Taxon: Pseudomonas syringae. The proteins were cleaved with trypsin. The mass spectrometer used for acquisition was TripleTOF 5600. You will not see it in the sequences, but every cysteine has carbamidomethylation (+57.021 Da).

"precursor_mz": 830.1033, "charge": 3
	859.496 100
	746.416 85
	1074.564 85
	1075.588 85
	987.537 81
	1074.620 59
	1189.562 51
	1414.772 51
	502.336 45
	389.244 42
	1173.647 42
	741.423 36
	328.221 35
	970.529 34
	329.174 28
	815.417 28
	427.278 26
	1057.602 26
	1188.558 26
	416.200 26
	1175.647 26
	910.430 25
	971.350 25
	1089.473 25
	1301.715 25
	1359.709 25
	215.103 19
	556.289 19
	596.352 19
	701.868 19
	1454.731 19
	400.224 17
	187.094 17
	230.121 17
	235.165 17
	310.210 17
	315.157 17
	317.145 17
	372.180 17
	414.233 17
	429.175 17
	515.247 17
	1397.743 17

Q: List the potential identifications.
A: IITVDAQGNSSTQVSQIEDLITR (prob. 99%)

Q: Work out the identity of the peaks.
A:
| m/z | ion |
|---|---|
| 389.24 | y3 |
| 502.34 | y4 |
| 746.42 | y6 |
| 859.50 | y7 |
| 987.54 | y8 |
| 1074.56 | y9 |
| 1173.65 | y10 |
| 1301.72 | y11 |
| 701.87 | y12++ |
| 328.22 | b3 |
| 741.42 | b7 |
| 970.53 | y8-NH3 |
| 310.21 | b3-H2O |
| 215.10 | int. VD |
| 317.15 | int. STQ |

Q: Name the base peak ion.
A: That peak, m/z 859.496, is y7: the last 7 residues (IEDLITR), charge 1+.

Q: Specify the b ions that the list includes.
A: b3 and b7.

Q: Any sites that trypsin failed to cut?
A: Missed cleavages: none.

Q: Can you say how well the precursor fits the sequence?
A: The theoretical m/z is 830.1012, which gives an error of +2.6 ppm.